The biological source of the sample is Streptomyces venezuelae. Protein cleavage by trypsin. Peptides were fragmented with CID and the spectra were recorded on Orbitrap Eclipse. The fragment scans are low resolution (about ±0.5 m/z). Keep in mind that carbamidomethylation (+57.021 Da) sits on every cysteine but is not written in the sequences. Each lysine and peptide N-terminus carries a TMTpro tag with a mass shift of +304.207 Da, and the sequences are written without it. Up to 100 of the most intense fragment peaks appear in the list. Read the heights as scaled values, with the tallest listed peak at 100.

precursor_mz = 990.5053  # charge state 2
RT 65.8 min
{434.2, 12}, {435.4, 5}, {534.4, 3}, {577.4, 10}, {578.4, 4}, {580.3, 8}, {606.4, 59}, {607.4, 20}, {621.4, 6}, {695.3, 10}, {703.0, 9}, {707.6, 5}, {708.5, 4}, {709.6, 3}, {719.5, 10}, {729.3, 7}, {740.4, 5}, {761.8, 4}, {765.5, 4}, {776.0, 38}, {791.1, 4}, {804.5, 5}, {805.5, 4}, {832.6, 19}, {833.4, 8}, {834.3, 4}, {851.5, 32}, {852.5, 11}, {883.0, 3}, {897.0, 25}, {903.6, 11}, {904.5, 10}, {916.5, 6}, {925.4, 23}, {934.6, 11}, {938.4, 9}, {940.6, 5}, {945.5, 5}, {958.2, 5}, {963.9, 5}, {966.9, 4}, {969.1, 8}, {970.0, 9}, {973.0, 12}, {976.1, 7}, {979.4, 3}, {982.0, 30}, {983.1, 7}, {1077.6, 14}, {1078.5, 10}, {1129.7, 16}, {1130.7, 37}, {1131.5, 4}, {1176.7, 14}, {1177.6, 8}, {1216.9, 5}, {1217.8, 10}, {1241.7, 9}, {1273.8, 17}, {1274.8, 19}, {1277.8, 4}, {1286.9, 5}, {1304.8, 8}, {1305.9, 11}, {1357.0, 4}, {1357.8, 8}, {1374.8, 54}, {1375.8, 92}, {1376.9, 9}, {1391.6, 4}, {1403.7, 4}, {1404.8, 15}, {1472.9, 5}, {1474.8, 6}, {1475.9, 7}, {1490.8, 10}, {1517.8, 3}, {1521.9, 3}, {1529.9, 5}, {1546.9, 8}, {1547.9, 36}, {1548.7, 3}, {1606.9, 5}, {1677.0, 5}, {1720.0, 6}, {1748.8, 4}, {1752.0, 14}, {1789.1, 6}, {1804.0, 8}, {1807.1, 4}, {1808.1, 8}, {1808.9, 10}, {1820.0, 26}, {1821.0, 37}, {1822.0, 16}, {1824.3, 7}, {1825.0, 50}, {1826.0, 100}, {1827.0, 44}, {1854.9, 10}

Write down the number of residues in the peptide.
16 amino acid residues.

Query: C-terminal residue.
It is arginine (R).

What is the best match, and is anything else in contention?
EGDTGSPEVQVAMLSR [99%]

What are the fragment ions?
434.2 → b1
577.4 → y5
606.4 → b3
607.4 → b3+i
804.5 → y7
851.5 → b6
852.5 → b6+i
903.6 → y8
982.0 → parent-H2O^2
1077.6 → b8
1078.5 → b8+i
1129.7 → y10
1176.7 → b9
1177.6 → b9+i
1273.8 → y12
1304.8 → b10
1357.8 → y13-NH3
1374.8 → y13
1375.8 → a11
1403.7 → b11
1474.8 → b12
1546.9 → y15
1789.1 → b15-NH3

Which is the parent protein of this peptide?
Small ribosomal subunit protein uS15 (rpsO, A0A5P2AMI3), residues 19 to 34.

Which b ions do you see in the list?
b1, b3, b6, b8, b9, b10, b11 and b12.

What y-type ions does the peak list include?
y5, y7, y8, y10, y12, y13 and y15.